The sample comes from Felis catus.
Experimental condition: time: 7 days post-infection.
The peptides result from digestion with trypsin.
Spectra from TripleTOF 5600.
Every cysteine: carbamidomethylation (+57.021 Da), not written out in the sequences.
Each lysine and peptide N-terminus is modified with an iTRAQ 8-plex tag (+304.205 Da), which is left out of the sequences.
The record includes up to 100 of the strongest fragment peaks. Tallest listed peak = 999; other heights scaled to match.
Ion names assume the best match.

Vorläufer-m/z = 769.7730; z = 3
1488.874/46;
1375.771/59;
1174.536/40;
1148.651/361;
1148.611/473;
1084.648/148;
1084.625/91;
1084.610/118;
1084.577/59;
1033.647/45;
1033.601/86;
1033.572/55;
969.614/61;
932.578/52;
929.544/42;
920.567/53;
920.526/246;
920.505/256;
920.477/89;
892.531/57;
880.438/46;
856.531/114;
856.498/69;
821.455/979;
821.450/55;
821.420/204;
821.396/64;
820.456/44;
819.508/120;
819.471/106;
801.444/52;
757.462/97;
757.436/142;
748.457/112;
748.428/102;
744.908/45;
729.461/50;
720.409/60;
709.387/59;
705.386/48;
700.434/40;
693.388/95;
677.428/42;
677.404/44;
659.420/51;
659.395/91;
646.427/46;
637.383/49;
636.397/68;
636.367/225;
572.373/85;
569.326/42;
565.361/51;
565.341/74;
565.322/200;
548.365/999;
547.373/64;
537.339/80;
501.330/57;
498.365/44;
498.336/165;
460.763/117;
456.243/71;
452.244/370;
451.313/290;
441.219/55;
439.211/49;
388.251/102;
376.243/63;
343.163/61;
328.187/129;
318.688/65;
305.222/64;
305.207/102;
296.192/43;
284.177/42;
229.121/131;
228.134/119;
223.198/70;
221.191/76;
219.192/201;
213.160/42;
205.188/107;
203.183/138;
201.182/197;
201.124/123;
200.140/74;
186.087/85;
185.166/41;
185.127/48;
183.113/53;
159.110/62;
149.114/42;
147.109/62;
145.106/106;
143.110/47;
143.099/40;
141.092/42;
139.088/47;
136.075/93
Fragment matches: 451.313 y1 +K; 548.365 y2 +P; 677.404 y3 +E; 748.457 y4 +A; 932.578 y6 +LA; 452.244 b1 +M(+15.99); 565.341 b2 +I; 636.367 b3 +A; 693.388 b4 +G; 821.450 b5 +Q; 920.526 b6 +V; 1033.601 b7 +L; 1148.611 b8 +D; 1375.771 b10 +IN; 659.395 y3-H2O; 501.330 b2-CH4SO; 572.373 b3-CH4SO; 1084.625 b8-CH4SO; 537.339 a2; 328.187 int. VLD; 343.163 int. DIN; 456.243 int. QVLD
Assignment: M(+15.99)IAGQVLDINLAAEPK
Match probability: 99%
PTMs: oxidation on M1 | Elemental formula: C88[13C]14H175N25[15N]2O30S | Calculated monoisotopic mass: 2306.3129 Da | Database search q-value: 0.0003 | Neutral mass: 2306.297 Da | Order not fixed by the main ion series: I9-N10, L11-A12